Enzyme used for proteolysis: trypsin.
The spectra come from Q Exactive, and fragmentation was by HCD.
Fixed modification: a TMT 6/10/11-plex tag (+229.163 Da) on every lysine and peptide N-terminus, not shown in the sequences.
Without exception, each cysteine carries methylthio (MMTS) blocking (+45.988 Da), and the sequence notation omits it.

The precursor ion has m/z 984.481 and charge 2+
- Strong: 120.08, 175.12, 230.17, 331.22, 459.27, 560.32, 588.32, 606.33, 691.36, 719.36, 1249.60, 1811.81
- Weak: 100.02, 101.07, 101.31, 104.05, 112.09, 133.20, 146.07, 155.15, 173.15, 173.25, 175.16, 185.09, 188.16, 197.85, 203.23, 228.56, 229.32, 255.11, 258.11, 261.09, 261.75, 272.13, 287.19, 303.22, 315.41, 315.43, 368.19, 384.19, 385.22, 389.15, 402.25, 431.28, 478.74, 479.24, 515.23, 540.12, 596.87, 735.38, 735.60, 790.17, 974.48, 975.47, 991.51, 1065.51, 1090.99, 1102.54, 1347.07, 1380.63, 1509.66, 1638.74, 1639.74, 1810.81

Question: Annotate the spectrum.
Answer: 175.12 -> y1 +R | 402.25 -> y3 +LN | 606.33 -> y5 +GF | 735.38 -> y6 +E | 1065.51 -> y9 +AQM | 1249.60 -> y11 +PS | 1380.63 -> y12 +M | 331.22 -> b1 +T | 459.27 -> b2 +Q | 588.32 -> b3 +E | 719.36 -> b4 +M | 974.48 -> b7 +PSA | 1102.54 -> b8 +Q | 272.13 -> y2-17 | 385.22 -> y3-17 | 303.22 -> a1 | 431.28 -> a2 | 560.32 -> a3 | 691.36 -> a4 | 975.47 -> p-18^2 | 185.09 -> internal PS | 258.11 -> internal QE | 261.09 -> internal EM | 384.19 -> internal PSAQ | 389.15 -> internal QEM | 515.23 -> internal PSAQM | 101.07 -> immonium Q | 104.05 -> immonium M | 112.09 -> immonium R-17 | 120.08 -> immonium F | 230.17 -> whole tag

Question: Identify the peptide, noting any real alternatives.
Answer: TQEMPSAQMEGFLNR - 99%

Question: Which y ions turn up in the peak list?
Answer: y1, y3, y5, y6, y9, y11 and y12.

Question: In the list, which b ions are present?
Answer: b1, b2, b3, b4, b7 and b8.

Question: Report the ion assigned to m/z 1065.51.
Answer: The ion y9 gives the peak at m/z 1065.51; it corresponds to the last 9 residues (AQMEGFLNR), charge 1+.

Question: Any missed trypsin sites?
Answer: There are none.